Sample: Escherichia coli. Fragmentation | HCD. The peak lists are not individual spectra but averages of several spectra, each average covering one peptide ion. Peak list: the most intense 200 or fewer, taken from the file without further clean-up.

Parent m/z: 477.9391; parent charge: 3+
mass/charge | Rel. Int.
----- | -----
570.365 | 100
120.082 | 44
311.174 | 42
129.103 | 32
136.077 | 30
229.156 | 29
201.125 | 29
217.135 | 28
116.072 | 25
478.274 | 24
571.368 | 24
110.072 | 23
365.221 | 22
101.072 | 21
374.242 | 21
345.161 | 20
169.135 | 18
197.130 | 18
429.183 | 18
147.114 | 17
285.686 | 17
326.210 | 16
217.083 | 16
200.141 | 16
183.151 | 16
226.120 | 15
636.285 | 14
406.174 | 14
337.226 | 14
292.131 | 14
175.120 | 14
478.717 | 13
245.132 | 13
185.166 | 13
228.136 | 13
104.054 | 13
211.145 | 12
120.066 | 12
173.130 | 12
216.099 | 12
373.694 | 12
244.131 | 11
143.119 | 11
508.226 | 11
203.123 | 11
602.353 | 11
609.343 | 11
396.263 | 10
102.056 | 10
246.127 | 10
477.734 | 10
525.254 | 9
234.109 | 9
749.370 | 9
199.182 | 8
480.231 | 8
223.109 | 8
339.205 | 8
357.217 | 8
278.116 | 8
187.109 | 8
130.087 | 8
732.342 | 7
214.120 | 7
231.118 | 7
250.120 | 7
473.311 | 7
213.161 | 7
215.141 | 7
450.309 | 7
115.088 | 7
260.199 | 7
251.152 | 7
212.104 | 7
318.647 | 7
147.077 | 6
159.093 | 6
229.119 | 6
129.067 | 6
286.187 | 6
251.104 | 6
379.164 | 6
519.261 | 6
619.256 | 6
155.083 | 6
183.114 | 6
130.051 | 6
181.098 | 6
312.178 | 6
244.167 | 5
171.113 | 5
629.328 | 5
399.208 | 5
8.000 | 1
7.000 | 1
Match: MVNYQLIPVNLK
Est. probability: 0.99
Also possible: none
Modifications: none | Chemical formula: C66H110N16O17S | Share of listed intensity explained: 37% | Backbone bonds with an ion: 10 of 11 | Protein's organism: Escherichia coli | Order not fixed by the main ion series: M1-V2
Ions assigned: 570.365: y5 | 311.174: internal PVN | 129.103: y1-H2O | 136.077: imm(Y) | 571.368: y5 M+1 | 101.072: imm(Q) | 374.242: y3 | 345.161: b3 | 147.114: y1 | 285.686: y5++ | 636.285: b5 | 406.174: internal NYQ | 104.054: imm(M) | 508.226: b4 | 203.123: a2 | 749.370: b6 | 480.231: a4 | 357.217: y3-NH3 | 130.087: y1-NH3 | 732.342: b6-NH3 | 231.118: b2 | 473.311: y4 | 260.199: y2 | 286.187: y5++ M+1 | 519.261: internal NYQL | 619.256: b5-NH3 | 312.178: internal PVN M+1